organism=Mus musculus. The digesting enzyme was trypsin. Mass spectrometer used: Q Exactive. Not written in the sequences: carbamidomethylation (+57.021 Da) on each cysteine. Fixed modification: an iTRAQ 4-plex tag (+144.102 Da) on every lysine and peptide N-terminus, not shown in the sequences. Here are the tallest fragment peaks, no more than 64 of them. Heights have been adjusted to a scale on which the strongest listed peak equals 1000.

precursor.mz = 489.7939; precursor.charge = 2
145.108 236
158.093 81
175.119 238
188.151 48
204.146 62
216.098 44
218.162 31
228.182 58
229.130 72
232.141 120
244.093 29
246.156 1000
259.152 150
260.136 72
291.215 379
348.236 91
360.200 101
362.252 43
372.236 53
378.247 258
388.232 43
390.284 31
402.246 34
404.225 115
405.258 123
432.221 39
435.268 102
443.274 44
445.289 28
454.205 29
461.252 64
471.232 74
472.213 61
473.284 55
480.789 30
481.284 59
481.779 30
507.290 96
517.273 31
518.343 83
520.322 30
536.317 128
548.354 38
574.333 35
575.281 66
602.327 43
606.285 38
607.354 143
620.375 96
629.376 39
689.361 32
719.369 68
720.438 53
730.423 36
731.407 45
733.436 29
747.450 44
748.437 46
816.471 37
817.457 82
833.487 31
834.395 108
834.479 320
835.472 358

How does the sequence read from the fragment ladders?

The precursor at m/z 489.7939 with charge 2+ has a neutral mass of 977.573 Da.

Series: y; read from: C-terminus; start: water plus a proton (19.018):
y1 291.215: +272.197 = K(+144.10)
y2 348.236: +57.021 = G
y3 435.268: +87.032 = S
y4 536.317: +101.049 = T
y5 607.354: +71.037 = A
y6 720.438: +113.084 = L/I
From the final y ion to the full peptide (MH+): 258.14 = N with the terminal +144.10

We read the b series from the N-terminus, starting from a proton (1.007):
b1 259.152: +258.145 = N with the terminal +144.10
b2 372.236: +113.084 = L/I
b3 443.274: +71.038 = A

This spectrum was matched to NIATSGK, which has a computed mass of 977.575 Da. Caveat: nothing in these steps tells L from I.

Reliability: almost certain, 99%
What each peak is:
  145.108 whole tag
  259.152 b(1)
  291.215 y(1)
  348.236 y(2)
  372.236 b(2)
  435.268 y(3)
  443.274 b(3)
  480.789 parent-18(2+)
  481.284 parent-17(2+)
  536.317 y(4)
  607.354 y(5)
  720.438 y(6)